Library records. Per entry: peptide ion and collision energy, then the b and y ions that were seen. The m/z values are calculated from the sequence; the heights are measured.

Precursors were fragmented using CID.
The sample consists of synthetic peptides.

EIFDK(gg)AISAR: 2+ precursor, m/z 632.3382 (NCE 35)
243.13	5	b2
246.16	15	y2
333.19	92	y3
380.23	6	y6^2
390.20	2	b3
437.74	12	y7^2
446.27	33	y4
505.23	15	b4
509.76	1	b8^2
511.27	100	y8^2
517.31	37	y5
545.28	2	b9^2
567.82	5	y9^2
747.37	6	b5
759.45	19	y6
818.40	6	b6
874.47	22	y7
931.49	28	b7
1018.52	7	b8
1021.54	21	y8
1089.56	6	b9

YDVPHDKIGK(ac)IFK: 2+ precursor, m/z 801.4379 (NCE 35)
279.10	2	b2
294.18	3	y2
378.17	1	b3
407.27	3	y3
475.22	2	b4
484.75	4	b8^2
564.33	34	y9^2
577.37	2	y4
598.31	3	b10^2
612.28	4	b5
612.86	73	y10^2
634.39	9	y5
654.85	7	b11^2
662.39	100	y11^2
719.91	2	y12^2
727.30	9	b6
728.39	8	b12^2
747.48	7	y6
855.40	2	b7
875.57	18	y7
968.48	4	b8
990.60	11	y8
1127.66	7	y9
1195.61	5	b10
1224.71	13	y10
1308.69	6	b11
1455.76	3	b12

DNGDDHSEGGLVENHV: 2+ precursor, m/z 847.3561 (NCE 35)
255.15	5	y2
369.19	10	y3
402.13	2	b4
464.16	1	b9^2
498.23	14	y4
517.15	3	b5
549.21	1	b11^2
589.28	12	y11^2
597.30	16	y5
598.74	6	b12^2
646.80	16	y12^2
654.21	22	b6
663.27	1	b13^2
704.31	5	y13^2
710.38	9	y6
720.29	2	b14^2
732.82	24	y14^2
741.24	15	b7
767.40	11	y7
788.82	82	b15^2
789.84	100	y15^2
824.43	41	y8
870.29	18	b8
927.31	7	b9
953.47	14	y9
984.33	5	b10
1040.50	36	y10
1097.41	21	b11
1177.56	15	y11
1196.48	29	b12
1292.59	3	y12
1325.52	23	b13
1439.57	19	b14

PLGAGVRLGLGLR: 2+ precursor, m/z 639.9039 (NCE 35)
211.14	19	b2
268.17	35	b3
288.20	6	y2
314.71	4	y6^2
339.20	17	b4
345.22	15	y3
382.74	4	b8^2
392.76	4	y7^2
396.22	13	b5
411.25	4	b9^2
442.30	8	y8^2
458.31	13	y4
467.80	21	b10^2
470.81	17	y9^2
495.29	17	b6
496.31	10	b11^2
506.32	13	y10^2
515.33	50	y5
534.84	75	y11^2
552.85	12	b12^2
591.38	52	y12^2
628.41	88	y6
651.39	29	b7
764.48	13	b8
784.52	10	y7
821.50	13	b9
883.58	2	y8
934.58	19	b10
940.61	6	y9
991.60	33	b11
1011.64	2	y10
1068.66	12	y11
1104.69	100	b12

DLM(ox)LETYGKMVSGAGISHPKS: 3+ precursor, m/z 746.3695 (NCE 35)
229.12	3	b2
234.14	2	y2
331.20	12	y3
363.20	3	y7^2
376.15	11	b3
398.72	3	y8^2
427.23	4	y9^2
468.26	6	y4
489.24	5	b4
520.28	4	y11^2
534.26	6	b9^2
555.29	18	y5
585.80	4	y12^2
599.78	7	b10^2
618.28	15	b5
649.31	10	b11^2
649.85	14	y13^2
668.37	19	y6
678.36	20	y14^2
692.83	18	b12^2
719.33	27	b6
721.34	20	b13^2
725.39	100	y7
756.86	2	b14^2
759.89	7	y15^2
785.37	6	b15^2
796.43	12	y8
810.41	38	y16^2
841.91	5	b16^2
853.45	28	y9
874.94	52	y17^2
882.39	9	b7
885.43	8	b17^2
931.48	62	y18^2
939.41	11	b8
940.48	58	y10
953.96	38	b18^2
1002.48	5	b19^2
1005.00	21	y19^2
1039.55	7	y11
1061.54	4	y20^2
1066.53	9	b20^2
1067.51	9	b9
1170.59	3	y12
1198.55	11	b10
1297.62	6	b11
1298.69	3	y13
1384.65	2	b12

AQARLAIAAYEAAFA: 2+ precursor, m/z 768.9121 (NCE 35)
237.12	4	y2
308.16	2	y3
379.20	2	y4
427.24	3	b4
508.24	5	y5
515.30	4	b10^2
540.33	3	b5
579.82	10	b11^2
611.36	10	b6
615.34	55	b12^2
633.85	2	y12^2
650.85	100	b13^2
669.36	5	y13^2
671.30	14	y6
724.45	94	b7
733.39	4	y14^2
742.34	7	y7
795.48	15	b8
813.38	9	y8
866.52	28	b9
926.46	3	y9
997.50	1	y10
1029.58	17	b10
1158.63	11	b11
1229.66	9	b12
1300.70	22	b13

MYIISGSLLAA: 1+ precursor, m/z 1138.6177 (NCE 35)
521.28	2	b4
618.35	4	y7
731.43	2	y8
752.36	6	b7
844.51	1	y9
865.45	36	b8
978.53	78	b9
1007.58	6	y10
1049.57	100	b10

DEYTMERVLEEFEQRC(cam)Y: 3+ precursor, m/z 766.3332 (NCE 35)
245.08	3	b2
313.64	1	y4^2
342.11	16	y2
378.16	1	y5^2
408.14	4	b3
451.69	6	y6^2
463.19	2	b7^2
498.21	21	y3
509.19	4	b4
512.72	4	b8^2
516.22	4	y7^2
569.27	11	b9^2
580.74	5	y8^2
626.27	29	y4
633.79	11	b10^2
637.28	6	y9^2
640.23	3	b5
686.81	6	y10^2
698.31	37	b11^2
755.31	30	y5
771.84	6	b12^2
829.39	8	y12^2
836.36	25	b13^2
894.91	7	y13^2
900.39	18	b14^2
902.38	18	y6
925.37	4	b7
945.43	18	y14^2
978.44	100	b15^2
1024.44	8	b8
1026.96	11	y15^2
1031.43	11	y7
1058.46	93	b16^2
1091.48	2	y16^2
1137.52	10	b9
1160.47	10	y8
1266.57	6	b10
1395.61	5	b11
1542.68	1	b12

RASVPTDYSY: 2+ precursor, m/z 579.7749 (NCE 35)
182.08	19	y1
228.15	2	b2
269.11	45	y2
315.18	2	b3
364.19	1	b7^2
414.25	90	b4
432.18	12	y3
445.72	17	b8^2
489.24	100	b9^2
511.30	2	b5
547.20	13	y4
612.35	8	b6
727.37	26	b7
745.30	80	y6
844.37	1	y7
890.44	68	b8
977.47	57	b9